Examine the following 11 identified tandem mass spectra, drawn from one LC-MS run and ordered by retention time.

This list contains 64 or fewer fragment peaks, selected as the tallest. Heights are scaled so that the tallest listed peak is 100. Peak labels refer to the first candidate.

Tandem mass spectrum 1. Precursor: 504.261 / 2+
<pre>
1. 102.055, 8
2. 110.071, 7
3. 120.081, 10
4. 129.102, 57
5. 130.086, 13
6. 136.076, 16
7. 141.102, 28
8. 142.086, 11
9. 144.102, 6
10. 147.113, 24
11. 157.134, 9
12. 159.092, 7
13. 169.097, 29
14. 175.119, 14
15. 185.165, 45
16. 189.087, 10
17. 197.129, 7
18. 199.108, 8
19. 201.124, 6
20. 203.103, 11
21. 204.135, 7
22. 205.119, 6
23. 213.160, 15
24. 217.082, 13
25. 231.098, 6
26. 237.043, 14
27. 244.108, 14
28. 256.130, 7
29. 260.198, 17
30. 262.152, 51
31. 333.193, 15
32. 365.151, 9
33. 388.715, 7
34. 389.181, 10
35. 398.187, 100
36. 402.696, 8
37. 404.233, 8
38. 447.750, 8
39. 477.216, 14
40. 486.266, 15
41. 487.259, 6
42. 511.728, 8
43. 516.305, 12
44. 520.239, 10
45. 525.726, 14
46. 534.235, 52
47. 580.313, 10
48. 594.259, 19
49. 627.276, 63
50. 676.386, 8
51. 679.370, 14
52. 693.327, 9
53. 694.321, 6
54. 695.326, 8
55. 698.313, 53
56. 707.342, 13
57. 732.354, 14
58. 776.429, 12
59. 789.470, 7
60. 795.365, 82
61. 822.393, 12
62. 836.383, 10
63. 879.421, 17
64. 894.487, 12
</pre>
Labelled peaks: 175.12 [y1 +R], 262.15 [y2 +S], 627.28 [y5 +SYD], 698.31 [y6 +A], 795.37 [y7 +P], 398.19 [y7^2], 213.16 [b2 +LV], 389.18 [y7-18^2], 185.17 [a2], 256.13 [int(PAS)], 136.08 [imm. Y]
Suggested sequence: LVPASYDSR
Match confidence: 0.99

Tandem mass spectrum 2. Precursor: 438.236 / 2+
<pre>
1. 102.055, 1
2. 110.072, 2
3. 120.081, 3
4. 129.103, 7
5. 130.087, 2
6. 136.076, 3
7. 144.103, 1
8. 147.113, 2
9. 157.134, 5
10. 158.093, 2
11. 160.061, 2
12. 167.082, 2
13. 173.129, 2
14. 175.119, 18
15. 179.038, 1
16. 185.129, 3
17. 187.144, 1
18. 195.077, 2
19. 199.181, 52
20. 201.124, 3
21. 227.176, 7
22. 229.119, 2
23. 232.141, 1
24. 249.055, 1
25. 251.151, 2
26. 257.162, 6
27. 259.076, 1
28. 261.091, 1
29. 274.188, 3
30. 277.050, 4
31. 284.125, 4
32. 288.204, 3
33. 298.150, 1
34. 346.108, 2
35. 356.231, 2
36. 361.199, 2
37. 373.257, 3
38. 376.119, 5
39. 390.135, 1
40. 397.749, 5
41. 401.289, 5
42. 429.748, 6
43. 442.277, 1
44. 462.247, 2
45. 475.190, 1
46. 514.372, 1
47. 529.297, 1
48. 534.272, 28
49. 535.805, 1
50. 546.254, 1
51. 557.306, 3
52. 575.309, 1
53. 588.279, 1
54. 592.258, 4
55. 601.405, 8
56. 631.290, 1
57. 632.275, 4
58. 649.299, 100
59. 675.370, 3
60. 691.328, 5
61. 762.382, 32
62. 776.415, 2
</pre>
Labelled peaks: 175.12 [y1 +R], 274.19 [y2 +V], 373.26 [y3 +V], 534.27 [y4 +C[+58.0055]], 649.30 [y5 +D], 762.38 [y6 +I], 227.18 [b2 +II], 158.09 [y1-17], 257.16 [y2-17], 356.23 [y3-17], 631.29 [y5-18], 632.28 [y5-17], 199.18 [a2], 201.12 [int(ID-28)], 229.12 [int(ID)], 249.06 [int(DC[+58.0055]-28)], 261.09 [int(C[+58.0055]V)], 277.05 [int(DC[+58.0055])], 376.12 [int(DC[+58.0055]V)], 390.14 [int(IDC[+58.0055])], 475.19 [int(DC[+58.0055]VV)]
Suggested sequence: IIDC[+58.0055]VVR
Match confidence: 0.90

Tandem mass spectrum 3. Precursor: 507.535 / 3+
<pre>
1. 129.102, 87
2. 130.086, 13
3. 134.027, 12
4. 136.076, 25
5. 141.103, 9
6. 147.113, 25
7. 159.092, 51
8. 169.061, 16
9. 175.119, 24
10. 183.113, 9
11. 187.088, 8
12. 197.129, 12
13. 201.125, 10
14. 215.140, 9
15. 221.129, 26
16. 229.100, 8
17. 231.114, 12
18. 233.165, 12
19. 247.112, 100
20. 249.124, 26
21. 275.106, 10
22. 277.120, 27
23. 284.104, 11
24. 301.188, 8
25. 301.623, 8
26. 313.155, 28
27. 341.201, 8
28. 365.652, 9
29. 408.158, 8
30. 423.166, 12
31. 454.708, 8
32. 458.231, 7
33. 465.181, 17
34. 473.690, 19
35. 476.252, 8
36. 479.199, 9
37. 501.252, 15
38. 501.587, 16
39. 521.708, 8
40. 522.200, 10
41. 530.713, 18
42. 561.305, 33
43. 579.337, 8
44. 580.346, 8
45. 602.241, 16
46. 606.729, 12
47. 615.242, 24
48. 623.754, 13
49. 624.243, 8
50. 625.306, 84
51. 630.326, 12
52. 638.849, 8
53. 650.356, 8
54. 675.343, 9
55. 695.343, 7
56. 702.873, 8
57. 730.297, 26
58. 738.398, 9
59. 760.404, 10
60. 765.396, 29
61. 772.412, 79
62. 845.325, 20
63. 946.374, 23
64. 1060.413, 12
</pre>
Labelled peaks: 175.12 [y1 +R], 465.18 [y3 +C[+58.0055]E], 602.24 [y4 +H], 301.62 [y4^2], 730.30 [y6 +GA], 365.65 [y6^2], 845.33 [y7 +D], 423.17 [y7^2], 946.37 [y8 +T], 473.69 [y8^2], 1060.41 [y9 +N], 530.71 [y9^2], 623.75 [y10^2 +W], 275.11 [b2 +C[+58.0055]L], 521.71 [y9-18^2], 522.20 [y9-17^2], 615.24 [y10-17^2], 134.03 [a1], 247.11 [a2], 159.09 [imm. W]
Suggested sequence: C[+58.0055]LWNTDGAHC[+58.0055]ER
Match confidence: 0.90

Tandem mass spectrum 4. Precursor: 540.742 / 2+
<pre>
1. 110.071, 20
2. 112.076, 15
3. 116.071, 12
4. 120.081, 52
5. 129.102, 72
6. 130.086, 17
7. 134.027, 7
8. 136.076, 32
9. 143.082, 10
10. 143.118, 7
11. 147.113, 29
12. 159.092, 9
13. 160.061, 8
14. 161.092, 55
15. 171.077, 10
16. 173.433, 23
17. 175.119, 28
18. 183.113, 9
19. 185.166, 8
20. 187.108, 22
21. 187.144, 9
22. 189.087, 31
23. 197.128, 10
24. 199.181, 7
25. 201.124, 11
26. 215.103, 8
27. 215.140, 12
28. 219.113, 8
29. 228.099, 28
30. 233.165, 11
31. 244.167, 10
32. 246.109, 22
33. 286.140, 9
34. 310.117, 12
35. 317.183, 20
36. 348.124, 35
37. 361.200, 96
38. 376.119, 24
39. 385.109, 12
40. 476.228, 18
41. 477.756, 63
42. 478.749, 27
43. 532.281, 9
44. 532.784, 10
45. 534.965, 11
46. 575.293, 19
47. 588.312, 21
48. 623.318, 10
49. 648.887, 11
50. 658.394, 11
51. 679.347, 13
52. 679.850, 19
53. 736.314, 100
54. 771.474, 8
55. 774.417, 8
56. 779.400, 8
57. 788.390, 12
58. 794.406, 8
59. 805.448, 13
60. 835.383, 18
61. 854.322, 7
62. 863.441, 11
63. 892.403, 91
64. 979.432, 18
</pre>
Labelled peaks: 175.12 [y1 +R], 361.20 [y2 +W], 476.23 [y3 +D], 575.29 [y4 +V], 736.31 [y5 +C[+58.0055]], 835.38 [y6 +V], 892.40 [y7 +G], 979.43 [y8 +S], 189.09 [b2 +TS], 246.11 [b3 +G], 171.08 [b2-18], 228.10 [b3-18], 161.09 [a2], 376.12 [int(C[+58.0055]VD)], 159.09 [imm. W]
Suggested sequence: TSGVC[+58.0055]VDWR
Match confidence: 0.90

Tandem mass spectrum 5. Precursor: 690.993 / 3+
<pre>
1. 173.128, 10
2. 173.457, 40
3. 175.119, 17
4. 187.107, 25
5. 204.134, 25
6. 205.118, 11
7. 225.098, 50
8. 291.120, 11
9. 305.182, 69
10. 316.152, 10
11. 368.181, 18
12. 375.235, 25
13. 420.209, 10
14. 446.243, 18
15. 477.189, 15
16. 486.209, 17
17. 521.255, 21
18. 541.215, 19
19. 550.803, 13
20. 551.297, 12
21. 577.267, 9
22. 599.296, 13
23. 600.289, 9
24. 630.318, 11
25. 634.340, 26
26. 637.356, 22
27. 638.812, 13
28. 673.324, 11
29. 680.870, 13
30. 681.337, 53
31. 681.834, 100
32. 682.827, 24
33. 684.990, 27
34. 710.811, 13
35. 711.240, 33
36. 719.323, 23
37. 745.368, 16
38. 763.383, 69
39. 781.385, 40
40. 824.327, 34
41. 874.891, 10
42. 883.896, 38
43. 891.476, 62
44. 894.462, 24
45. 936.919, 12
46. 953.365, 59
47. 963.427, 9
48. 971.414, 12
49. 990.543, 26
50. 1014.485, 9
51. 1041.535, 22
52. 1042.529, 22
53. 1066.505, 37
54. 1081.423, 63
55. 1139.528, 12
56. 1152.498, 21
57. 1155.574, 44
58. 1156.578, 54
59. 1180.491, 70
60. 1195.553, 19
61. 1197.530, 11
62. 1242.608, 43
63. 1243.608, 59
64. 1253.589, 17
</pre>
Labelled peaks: 204.13 [y2 +GK], 305.18 [y3 +T], 420.21 [y4 +D], 521.26 [y5 +T], 634.34 [y6 +L], 763.38 [y7 +E], 891.48 [y8 +K], 446.24 [y8^2], 990.54 [y9 +V], 680.87 [y12^2 +IEQ], 711.24 [b5], 824.33 [b6 +I], 953.37 [b7 +E], 477.19 [b7^2], 1081.42 [b8 +Q], 541.22 [b8^2], 1180.49 [b9 +V], 719.32 [b11^2 +KE], 883.90 [b14^2 +LTD], 187.11 [y2-17], 745.37 [y7-18], 550.80 [y10-18^2], 551.30 [y10-17^2], 710.81 [b11-17^2], 874.89 [b14-18^2], 1152.50 [a9], 684.99 [parent-18^3]
Suggested sequence: YC[+58.0055]RDDIEQVKELTDTGK
Match confidence: 0.90

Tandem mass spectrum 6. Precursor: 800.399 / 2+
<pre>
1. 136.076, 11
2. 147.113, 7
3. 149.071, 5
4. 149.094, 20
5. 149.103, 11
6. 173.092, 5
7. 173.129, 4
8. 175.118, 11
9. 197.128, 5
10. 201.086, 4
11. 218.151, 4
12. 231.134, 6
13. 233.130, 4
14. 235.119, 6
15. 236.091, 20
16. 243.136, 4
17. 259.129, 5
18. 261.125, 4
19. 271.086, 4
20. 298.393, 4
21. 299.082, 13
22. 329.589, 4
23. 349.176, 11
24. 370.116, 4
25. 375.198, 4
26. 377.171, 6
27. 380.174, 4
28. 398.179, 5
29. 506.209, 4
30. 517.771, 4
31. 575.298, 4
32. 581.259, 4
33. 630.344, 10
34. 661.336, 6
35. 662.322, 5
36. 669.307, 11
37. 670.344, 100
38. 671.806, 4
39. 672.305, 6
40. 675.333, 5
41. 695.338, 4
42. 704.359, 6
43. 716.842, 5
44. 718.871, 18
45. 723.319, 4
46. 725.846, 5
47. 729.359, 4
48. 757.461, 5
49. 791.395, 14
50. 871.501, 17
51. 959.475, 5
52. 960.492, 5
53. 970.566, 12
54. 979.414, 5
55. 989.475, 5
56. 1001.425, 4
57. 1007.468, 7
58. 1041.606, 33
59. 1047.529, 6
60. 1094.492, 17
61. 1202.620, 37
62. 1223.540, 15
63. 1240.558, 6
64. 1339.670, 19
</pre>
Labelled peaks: 175.12 [y1 +R], 375.20 [y3 +AE], 757.46 [y7], 871.50 [y8 +N], 970.57 [y9 +V], 1041.61 [y10 +A], 1202.62 [y11 +C[+58.0055]], 1339.67 [y12 +H], 670.34 [y12^2], 718.87 [y13^2 +P], 261.13 [b2 +YP], 398.18 [b3 +H], 661.34 [y12-18^2], 380.17 [b3-18], 233.13 [a2], 791.40 [parent-18^2], 173.09 [int(AE-28)], 201.09 [int(AE)], 235.12 [int(PH)], 271.09 [int(HC[+58.0055]-28)], 299.08 [int(HC[+58.0055])], 370.12 [int(HC[+58.0055]A)], 136.08 [imm. Y]
Suggested sequence: YPHC[+58.0055]AVNGLLVAER
Match confidence: 0.90

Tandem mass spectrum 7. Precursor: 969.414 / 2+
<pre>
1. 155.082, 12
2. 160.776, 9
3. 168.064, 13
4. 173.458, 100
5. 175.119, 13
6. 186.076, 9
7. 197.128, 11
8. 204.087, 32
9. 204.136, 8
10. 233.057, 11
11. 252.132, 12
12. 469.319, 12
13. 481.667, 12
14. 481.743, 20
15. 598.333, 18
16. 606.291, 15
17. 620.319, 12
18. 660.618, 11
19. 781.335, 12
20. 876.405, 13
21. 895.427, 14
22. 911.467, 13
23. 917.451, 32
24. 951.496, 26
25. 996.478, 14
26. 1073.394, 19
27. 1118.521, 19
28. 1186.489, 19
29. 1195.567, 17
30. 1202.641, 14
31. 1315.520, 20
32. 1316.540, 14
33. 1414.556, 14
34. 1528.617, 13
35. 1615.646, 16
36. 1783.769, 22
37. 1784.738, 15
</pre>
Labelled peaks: 175.12 [y1 +R], 620.32 [y5], 781.34 [y6 +C[+58.0055]], 1073.39 [y8 +C[+58.0055]M], 1186.49 [y9 +L], 1315.52 [y10 +E], 1414.56 [y11 +V], 1528.62 [y12 +N], 1615.65 [y13 +S], 1783.77 [y15 +PA], 155.08 [b2 +GP], 252.13 [b3 +P], 606.29 [b7-17], 1316.54 [y10 13C]
Suggested sequence: GPPASNVELC[+58.0055]MC[+58.0055]PANYR
Match confidence: 0.90

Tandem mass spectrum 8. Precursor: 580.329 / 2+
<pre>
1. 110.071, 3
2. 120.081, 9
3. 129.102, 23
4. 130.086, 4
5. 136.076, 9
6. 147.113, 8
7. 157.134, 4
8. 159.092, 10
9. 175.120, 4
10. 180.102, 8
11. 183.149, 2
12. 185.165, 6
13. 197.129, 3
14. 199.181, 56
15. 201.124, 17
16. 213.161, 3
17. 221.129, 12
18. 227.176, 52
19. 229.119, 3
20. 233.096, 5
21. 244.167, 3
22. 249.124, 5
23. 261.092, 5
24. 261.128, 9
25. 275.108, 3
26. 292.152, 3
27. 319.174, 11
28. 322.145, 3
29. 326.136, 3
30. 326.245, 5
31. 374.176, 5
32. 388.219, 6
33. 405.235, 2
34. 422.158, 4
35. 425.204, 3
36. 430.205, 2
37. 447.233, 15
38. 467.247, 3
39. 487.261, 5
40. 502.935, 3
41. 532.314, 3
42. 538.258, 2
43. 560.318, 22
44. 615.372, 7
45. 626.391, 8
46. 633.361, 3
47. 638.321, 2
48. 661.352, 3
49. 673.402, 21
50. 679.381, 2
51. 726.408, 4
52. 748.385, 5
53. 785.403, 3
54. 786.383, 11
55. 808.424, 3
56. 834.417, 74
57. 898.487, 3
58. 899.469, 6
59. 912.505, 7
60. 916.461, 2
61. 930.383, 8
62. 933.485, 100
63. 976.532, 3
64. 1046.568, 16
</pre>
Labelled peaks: 175.12 [y1 +R], 319.17 [y3 +GS], 447.23 [y4 +Q], 560.32 [y5 +L], 673.40 [y6 +L], 834.42 [y7 +C[+58.0055]], 933.49 [y8 +V], 467.25 [y8^2], 1046.57 [y9 +L], 227.18 [b2 +IL], 326.25 [b3 +V], 487.26 [b4 +C[+58.0055]], 430.21 [y4-17], 916.46 [y8-17], 199.18 [a2], 185.17 [int(LV-28)], 213.16 [int(LV)], 233.10 [int(VC[+58.0055]-28)], 261.09 [int(VC[+58.0055])], 275.11 [int(C[+58.0055]L)], 374.18 [int(LVC[+58.0055])]
Suggested sequence: ILVC[+58.0055]LLQGSR
Match confidence: 0.90

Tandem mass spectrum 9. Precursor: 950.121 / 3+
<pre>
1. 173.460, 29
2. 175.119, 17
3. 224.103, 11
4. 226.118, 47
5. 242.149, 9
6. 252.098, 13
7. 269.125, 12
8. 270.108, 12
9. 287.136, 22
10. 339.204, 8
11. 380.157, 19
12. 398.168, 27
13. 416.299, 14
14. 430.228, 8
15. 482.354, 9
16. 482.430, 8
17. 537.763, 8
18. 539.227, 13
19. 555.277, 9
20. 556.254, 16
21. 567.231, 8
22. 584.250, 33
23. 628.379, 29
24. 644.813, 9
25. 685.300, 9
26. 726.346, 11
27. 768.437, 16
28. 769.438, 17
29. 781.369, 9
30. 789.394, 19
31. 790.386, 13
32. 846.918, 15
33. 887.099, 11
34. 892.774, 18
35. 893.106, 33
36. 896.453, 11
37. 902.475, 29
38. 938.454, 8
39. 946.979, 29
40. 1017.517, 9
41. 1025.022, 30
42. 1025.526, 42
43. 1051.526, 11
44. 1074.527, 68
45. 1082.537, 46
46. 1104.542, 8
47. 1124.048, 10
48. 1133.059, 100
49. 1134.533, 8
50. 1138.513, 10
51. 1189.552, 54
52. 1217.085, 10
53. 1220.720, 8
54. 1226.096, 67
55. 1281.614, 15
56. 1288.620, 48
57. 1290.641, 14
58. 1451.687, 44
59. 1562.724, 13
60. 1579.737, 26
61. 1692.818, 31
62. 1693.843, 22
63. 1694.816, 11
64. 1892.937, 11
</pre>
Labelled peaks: 175.12 [y1 +R], 416.30 [y3 +KI], 628.38 [y5 +PD], 789.39 [y6 +C[+58.0055]], 902.48 [y7 +L], 1017.52 [y8 +D], 1074.53 [y9 +G], 537.76 [y9^2], 1189.55 [y10 +D], 1288.62 [y11 +V], 644.81 [y11^2], 1451.69 [y12 +Y], 726.35 [y12^2], 1579.74 [y13 +Q], 790.39 [y13^2], 1692.82 [y14 +L], 846.92 [y14^2], 896.45 [y15^2 +V], 1892.94 [y16 +T], 946.98 [y16^2], 1025.02 [y18^2 +GV], 1082.54 [y19^2 +D], 1133.06 [y20^2 +T], 1226.10 [y21^2 +W], 892.77 [y23^3 +PQ], 270.11 [b3 +DGP], 398.17 [b4 +Q], 584.25 [b5 +W], 685.30 [b6 +T], 1562.72 [y13-17], 781.37 [y13-18^2], 938.45 [y16-17^2], 1124.05 [y20-18^2], 1217.09 [y21-18^2], 1281.61 [y22-17^2], 252.10 [b3-18], 380.16 [b4-18], 1138.51 [b11-18], 556.25 [a5], 226.12 [int(PQ)], 242.15 [int(LQ)], 893.11 [y23^3 13C], 1025.53 [y18^2 13C], 1693.84 [y14 13C]
Suggested sequence: DGPQWTDGVTVLQYVDGDLC[+58.0055]PDKIR
Match confidence: 0.90

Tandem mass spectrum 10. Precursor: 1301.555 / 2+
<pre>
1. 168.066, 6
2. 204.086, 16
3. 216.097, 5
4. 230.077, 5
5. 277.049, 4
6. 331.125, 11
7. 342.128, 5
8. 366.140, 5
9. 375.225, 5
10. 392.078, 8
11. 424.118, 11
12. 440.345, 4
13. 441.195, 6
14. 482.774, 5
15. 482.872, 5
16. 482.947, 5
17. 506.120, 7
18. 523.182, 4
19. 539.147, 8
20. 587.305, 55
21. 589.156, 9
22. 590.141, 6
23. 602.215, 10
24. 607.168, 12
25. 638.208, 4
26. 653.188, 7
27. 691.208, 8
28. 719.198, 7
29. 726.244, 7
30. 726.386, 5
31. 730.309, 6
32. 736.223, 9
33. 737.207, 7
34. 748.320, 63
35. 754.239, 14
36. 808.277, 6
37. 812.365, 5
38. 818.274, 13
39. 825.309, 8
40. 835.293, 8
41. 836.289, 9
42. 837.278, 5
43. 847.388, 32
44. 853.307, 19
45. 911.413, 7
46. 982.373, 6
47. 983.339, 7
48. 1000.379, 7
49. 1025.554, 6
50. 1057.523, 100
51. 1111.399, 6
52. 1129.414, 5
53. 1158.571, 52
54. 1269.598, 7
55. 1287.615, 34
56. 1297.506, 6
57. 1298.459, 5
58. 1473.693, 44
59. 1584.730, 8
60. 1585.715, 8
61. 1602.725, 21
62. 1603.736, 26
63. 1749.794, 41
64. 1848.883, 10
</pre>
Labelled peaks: 375.23 [y3 +EVK], 587.31 [y5 +PD], 748.32 [y6 +C[+58.0055]], 847.39 [y7 +V], 1057.52 [y9 +PI], 1158.57 [y10 +T], 1287.62 [y11 +E], 1473.69 [y12 +W], 1602.73 [y13 +E], 1749.79 [y14 +F], 1848.88 [y15 +V], 216.10 [b2 +TN], 331.13 [b3 +D], 607.17 [b5 +C[+58.0055]D], 754.24 [b6 +F], 853.31 [b7 +V], 1000.38 [b8 +F], 1129.41 [b9 +E], 730.31 [y6-18], 1269.60 [y11-18], 1584.73 [y13-18], 1585.72 [y13-17], 589.16 [b5-18], 590.14 [b5-17], 736.22 [b6-18], 737.21 [b6-17], 835.29 [b7-18], 982.37 [b8-18], 983.34 [b8-17], 1111.40 [b9-18], 1298.46 [b10-17], 726.24 [a6], 825.31 [a7], 230.08 [int(ND)], 277.05 [int(DC[+58.0055])], 342.13 [int(PDE)], 392.08 [int(DC[+58.0055]D)], 424.12 [int(C[+58.0055]DF)], 441.20 [int(PDEV)], 506.12 [int(NDC[+58.0055]D)], 523.18 [int(C[+58.0055]DFV)], 539.15 [int(DC[+58.0055]DF)], 1603.74 [y13 13C]
Suggested sequence: TNDC[+58.0055]DFVFEWETPIVC[+58.0055]PDEVK
Match confidence: 0.90

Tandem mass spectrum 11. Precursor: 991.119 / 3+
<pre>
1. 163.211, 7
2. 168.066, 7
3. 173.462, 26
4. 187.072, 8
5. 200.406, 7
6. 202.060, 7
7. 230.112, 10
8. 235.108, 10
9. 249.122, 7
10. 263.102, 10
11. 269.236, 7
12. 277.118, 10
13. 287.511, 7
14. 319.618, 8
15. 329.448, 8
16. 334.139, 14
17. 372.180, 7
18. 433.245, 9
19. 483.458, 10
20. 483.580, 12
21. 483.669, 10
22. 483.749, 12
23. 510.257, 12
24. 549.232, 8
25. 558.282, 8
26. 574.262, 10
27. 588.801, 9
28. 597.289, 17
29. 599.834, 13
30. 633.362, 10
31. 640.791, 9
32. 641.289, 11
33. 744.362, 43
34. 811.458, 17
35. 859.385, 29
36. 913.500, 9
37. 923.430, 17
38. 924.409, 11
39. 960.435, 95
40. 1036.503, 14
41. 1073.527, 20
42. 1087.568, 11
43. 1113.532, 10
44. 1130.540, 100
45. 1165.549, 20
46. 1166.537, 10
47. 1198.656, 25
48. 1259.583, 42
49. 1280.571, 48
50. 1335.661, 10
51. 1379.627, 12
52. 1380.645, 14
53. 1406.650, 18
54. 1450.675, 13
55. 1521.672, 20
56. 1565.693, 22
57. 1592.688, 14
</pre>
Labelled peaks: 510.26 [y4], 597.29 [y5 +S], 744.36 [y6 +F], 859.39 [y7 +D], 960.44 [y8 +T], 1073.53 [y9 +L], 1130.54 [y10 +G], 1259.58 [y11 +E], 1406.65 [y12 +F], 1521.67 [y13 +D], 633.36 [b5], 923.43 [b7 +C[+58.0055]E], 1036.50 [b8 +L], 1165.55 [b9 +E], 1280.57 [b10 +D], 640.79 [b10^2], 1379.63 [b11 +V], 1450.68 [b12 +A], 1565.69 [b13 +D], 187.07 [int(AD)], 235.11 [int(FS)], 249.12 [int(TF)], 263.10 [int(DF)], 277.12 [int(FE)], 334.14 [int(ADF)], 372.18 [int(ELE)], 641.29 [b10^2 13C], 1166.54 [b9 13C], 1380.65 [b11 13C]
Suggested sequence: LKIYDC[+58.0055]ELEDVADFEGLTDFSDTFK
Match confidence: 0.90

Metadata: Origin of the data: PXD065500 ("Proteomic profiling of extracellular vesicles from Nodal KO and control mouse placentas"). The biological material was derived from Mus musculus. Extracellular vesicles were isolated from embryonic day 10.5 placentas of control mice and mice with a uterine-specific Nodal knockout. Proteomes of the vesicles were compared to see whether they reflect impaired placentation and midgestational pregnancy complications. Experimental condition: material: placental extracellular vesicles; time: embryonic day 10.5; extract: size exclusion chromatography EVs, gel band. Proteins were cut into peptides with trypsin. Instrument | Orbitrap Fusion.